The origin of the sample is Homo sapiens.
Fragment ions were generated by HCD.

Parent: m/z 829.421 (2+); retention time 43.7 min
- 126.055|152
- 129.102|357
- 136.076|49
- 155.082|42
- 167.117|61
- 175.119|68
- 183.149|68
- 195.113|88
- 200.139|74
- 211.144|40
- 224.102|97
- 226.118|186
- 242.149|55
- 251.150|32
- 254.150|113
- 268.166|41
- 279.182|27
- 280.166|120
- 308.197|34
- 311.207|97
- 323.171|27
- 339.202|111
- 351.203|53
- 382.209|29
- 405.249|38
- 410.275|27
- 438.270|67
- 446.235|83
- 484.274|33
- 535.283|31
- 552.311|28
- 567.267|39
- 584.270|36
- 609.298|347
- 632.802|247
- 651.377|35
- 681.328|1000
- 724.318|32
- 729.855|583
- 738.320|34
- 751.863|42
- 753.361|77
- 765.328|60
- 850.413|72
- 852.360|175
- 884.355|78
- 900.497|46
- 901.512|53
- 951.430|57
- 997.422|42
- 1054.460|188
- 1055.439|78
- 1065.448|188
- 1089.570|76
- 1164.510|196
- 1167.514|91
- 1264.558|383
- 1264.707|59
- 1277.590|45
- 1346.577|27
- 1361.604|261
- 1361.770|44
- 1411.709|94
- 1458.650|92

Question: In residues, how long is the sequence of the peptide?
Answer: It contains 15 residues.

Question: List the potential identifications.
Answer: AKPPPLGLC(cam)DYPSSR
Posterior probability: 99%

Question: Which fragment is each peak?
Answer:
- 175.12: y1
- 446.24: y4
- 609.30: y5
- 724.32: y6
- 884.36: y7
- 1054.46: y9
- 584.27: y10^2
- 632.80: y11^2
- 681.33: y12^2
- 729.86: y13^2
- 200.14: b2
- 279.18: b3-H2O
- 280.17: b3-NH3
- 167.12: internal PP-CO
- 183.15: internal PL-CO
- 195.11: internal PP
- 211.14: internal PL
- 268.17: internal PLG
- 308.20: internal PPL
- 405.25: internal PPPL
- 136.08: imm. Y

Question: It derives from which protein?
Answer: Tubulin--tyrosine ligase-like protein 12 (TTLL12, Q14166), residues 564 to 578.

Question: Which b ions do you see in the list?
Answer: b2.

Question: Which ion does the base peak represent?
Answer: The identity of the m/z 681.328 peak is y12^2: the last 12 residues (PPLGLCDYPSSR), charge 2+.

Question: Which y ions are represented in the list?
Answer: y1, y4, y5, y6, y7, y9, y10, y11, y12 and y13.